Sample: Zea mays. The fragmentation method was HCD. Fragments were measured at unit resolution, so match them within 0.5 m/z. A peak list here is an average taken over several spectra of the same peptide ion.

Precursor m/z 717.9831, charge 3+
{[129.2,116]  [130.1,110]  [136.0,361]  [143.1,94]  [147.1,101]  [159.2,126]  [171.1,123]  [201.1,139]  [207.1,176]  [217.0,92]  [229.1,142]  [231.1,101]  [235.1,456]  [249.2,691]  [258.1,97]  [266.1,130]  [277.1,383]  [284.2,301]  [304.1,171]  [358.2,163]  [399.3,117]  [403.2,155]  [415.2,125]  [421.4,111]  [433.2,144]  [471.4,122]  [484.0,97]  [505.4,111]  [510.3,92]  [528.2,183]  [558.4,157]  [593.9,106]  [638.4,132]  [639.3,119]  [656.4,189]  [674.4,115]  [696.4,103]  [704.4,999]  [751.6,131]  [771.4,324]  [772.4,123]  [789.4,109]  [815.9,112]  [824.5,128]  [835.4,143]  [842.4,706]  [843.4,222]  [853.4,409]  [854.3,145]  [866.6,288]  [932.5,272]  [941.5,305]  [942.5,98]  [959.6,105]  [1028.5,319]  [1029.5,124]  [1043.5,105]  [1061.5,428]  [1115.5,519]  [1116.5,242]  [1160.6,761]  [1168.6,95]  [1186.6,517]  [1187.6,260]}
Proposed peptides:
1) M[Oxidation]SSVTESDIASSVADQEDHK | 99%
Molecular formula: C85H138N24O39S
Calculated monoisotopic mass: 2150.9274 Da
Matched intensity: 54%
Backbone bonds with an ion: 16 of 19
Order taken from the database: M1-S2, S3-V4, S7-D8
Marked peaks:
  147.1 y1
  284.2 y2
  399.3 y3
  528.2 y4
  656.4 y5
  771.4 y6
  842.4 y7
  941.5 y8
  471.4 y8++
  1028.5 y9
  1115.5 y10
  558.4 y10++
  1186.6 y11
  593.9 y11++
  751.6 y14++
  815.9 y15++
  866.6 y16++
  959.6 y18++
  235.1 b2
  853.4 b8
  129.2 y1-H2O
  1168.6 y11-H2O
  217.0 b2-H2O
  304.1 b3-H2O
  403.2 b4-H2O
  835.4 b8-H2O
  207.1 a2
  510.3 b10-H2O++ or y4-H2O
  772.4 y6 isotope
  843.4 y7 isotope
  854.3 b8 isotope
  942.5 y8 isotope
  1029.5 y9 isotope
  1116.5 y10 isotope
  1187.6 y11 isotope